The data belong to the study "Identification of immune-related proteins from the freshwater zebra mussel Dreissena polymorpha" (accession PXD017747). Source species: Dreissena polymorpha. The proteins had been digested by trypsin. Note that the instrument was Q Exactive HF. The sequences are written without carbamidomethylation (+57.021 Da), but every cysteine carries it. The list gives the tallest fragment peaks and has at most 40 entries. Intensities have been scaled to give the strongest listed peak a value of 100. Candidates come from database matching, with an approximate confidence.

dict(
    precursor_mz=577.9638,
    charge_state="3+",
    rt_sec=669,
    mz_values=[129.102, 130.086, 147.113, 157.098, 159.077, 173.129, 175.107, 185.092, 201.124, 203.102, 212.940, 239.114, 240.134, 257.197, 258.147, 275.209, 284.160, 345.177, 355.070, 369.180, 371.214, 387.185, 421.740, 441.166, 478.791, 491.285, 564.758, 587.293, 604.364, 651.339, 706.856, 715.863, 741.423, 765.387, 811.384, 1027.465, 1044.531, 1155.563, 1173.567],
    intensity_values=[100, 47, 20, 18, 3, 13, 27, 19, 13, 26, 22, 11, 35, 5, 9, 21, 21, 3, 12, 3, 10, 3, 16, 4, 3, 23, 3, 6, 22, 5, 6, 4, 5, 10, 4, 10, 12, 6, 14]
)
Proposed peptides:
#1 TTVEKESDTHISEKK [99%]
Modified residues: none; Formula: C72H122N20O29; Explained intensity: 87%; Bond coverage: 11 of 14; Source protein: 5'-AMP-activated protein kinase subunit beta-1 (DPMN_093875, A0A9D4L4X5)
Identified fragments:
129.102 y1-H2O
130.086 y1-NH3
240.134 int. EK-H2O
175.107 a2
203.102 b2
491.285 y4
604.364 y5
275.209 y2
284.160 b3-H2O
147.113 y1
185.092 b2-H2O
421.740 y7^2+
1173.567 y10
173.129 int. TV-CO
201.124 int. TV
1044.531 y9
239.114 int. TH
371.214 y6^2+
765.387 y13^2+
258.147 int. EK
706.856 y12-H2O^2+
587.293 y10^2+
1155.563 y10-H2O
651.339 y11^2+
257.197 y2-H2O
741.423 y6
715.863 y12^2+
564.758 b10^2+
345.177 int. KES
369.180 int. EKE-H2O
387.185 int. EKE